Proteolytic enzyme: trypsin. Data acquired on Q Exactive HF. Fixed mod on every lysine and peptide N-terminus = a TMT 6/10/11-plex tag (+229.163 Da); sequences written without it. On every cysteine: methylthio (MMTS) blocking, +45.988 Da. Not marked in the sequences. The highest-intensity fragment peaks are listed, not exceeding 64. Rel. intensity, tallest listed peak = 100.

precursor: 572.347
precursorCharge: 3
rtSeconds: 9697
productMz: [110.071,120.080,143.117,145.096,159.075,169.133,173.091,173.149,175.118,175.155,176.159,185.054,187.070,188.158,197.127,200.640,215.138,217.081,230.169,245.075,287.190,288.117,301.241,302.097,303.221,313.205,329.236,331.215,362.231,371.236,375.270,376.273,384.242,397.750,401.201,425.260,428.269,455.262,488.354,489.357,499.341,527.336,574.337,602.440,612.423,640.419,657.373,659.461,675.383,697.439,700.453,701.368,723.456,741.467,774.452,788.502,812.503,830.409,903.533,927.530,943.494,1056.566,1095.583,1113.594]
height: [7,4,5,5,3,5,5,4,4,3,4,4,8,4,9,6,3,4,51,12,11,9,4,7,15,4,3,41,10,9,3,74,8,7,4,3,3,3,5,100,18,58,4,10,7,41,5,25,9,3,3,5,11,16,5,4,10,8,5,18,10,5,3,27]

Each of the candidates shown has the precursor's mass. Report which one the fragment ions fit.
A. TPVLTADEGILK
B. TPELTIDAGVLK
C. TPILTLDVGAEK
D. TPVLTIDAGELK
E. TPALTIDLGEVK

(A)
b and y ions matched: 15 for A, 4 for B, 3 for C, 7 for D and 3 for E.

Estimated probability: 99%
Fragment ions: 145.096: int TA-CO, 159.075: int AD-CO, 169.133: int PV-CO, 173.091: int TA, 187.070: int AD, 197.127: int PV, 215.138: int LT, 217.081: int DE-CO, 230.169: cleaved tag, 245.075: int DE, 288.117: int TAD, 302.097: int DEG, 303.221: a1, 331.215: b1, 376.273: y1, 401.201: int LTAD, 428.269: b2, 489.357: y2, 499.341: a3, 527.336: b3, 602.440: y3, 612.423: a4, 640.419: b4, 659.461: y4, 723.456: b5-H2O, 741.467: b5, 788.502: y5, 812.503: b6, 903.533: y6, 927.530: b7, 1056.566: b8, 1095.583: b9-H2O, 1113.594: b9